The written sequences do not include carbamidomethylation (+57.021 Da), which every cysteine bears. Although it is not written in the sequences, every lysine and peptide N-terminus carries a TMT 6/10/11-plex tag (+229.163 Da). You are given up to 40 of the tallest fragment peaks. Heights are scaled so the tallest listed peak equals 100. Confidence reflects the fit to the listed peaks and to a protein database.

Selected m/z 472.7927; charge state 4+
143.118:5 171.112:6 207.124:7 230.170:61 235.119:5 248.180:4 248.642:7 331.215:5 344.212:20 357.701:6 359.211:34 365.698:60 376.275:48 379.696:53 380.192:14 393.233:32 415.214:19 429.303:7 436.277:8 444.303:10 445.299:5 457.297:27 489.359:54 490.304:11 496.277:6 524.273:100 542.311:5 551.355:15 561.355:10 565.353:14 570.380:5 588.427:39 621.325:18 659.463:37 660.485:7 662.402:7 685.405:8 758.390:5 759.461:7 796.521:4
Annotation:
| m/z | ion |
|---|---|
| 230.170 | tag ion |
| 344.212 | b1 |
| 376.275 | y1 |
| 429.303 | a2 |
| 457.297 | b2 |
| 561.355 | y3 |
| 565.353 | b6++ |
| 570.380 | b3 |
| 662.402 | y4 |
| 685.405 | b4 |
| 759.461 | y5 |
Peptide call: NILDSKPTANK
Posterior probability: 0.99
Mods: only the fixed ones
Molecular formula: C75[13C]12H149N18[15N]3O24
Share of listed intensity explained: 27%
Bonds covered: 8 of 10
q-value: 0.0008
Protein match: Coronin-1C (CORO1C, Q9ULV4)
Residues the ladder does not order: S5-K6, A9-N10

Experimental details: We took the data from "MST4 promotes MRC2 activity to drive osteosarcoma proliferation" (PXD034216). The material is from Homo sapiens. Sample details: strain: SaOS-2; material: osteosarcoma cells; tmt mix: MST4 overexpression and empty vector control, three replicates each. The sample was digested using trypsin. Acquisition details: instrument Orbitrap Fusion, fragmentation HCD.